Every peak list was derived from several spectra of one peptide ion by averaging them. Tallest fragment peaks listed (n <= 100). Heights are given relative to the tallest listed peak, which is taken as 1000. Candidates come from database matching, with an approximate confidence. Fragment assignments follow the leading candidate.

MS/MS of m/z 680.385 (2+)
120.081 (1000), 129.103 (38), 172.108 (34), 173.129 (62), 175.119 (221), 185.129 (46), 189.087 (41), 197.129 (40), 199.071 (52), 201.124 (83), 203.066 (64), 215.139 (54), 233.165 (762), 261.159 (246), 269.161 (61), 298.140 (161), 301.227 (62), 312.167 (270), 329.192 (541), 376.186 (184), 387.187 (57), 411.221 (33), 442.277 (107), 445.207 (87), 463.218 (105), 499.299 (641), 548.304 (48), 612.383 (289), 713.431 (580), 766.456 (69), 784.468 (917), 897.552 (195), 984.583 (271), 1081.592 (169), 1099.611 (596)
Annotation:
  120.08 imm F
  784.47 y8
  233.17 a2
  499.30 y5
  1099.61 y11
  713.43 y7
  329.19 y3
  612.38 y6
  984.58 y10
  312.17 y3-NH3
  261.16 b2
  175.12 y1
  897.55 y9
  376.19 b3
  1081.59 y11-H2O
  442.28 y4
  463.22 b4
  445.21 b4-H2O
  201.12 internal SL
  766.46 y8-H2O
  203.07 internal DS
  173.13 internal SL-CO
  387.19 internal DSLA
  215.14 internal TL
  185.13 internal LA
  197.13 internal TL-H2O
Possible sequences:
* FLDSLATLGLPGR - 0.99
Elemental formula: C62H102N16O18; Intensity explained: 94%; Bond coverage: 10 of 12; Protein: Glycogen phosphorylase (glgP, P0AC86); Location: 133-145; Residues whose order the peaks leave open: F1-L2, P11-G12

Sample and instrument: The sample comes from Escherichia coli. Fragmentation by HCD.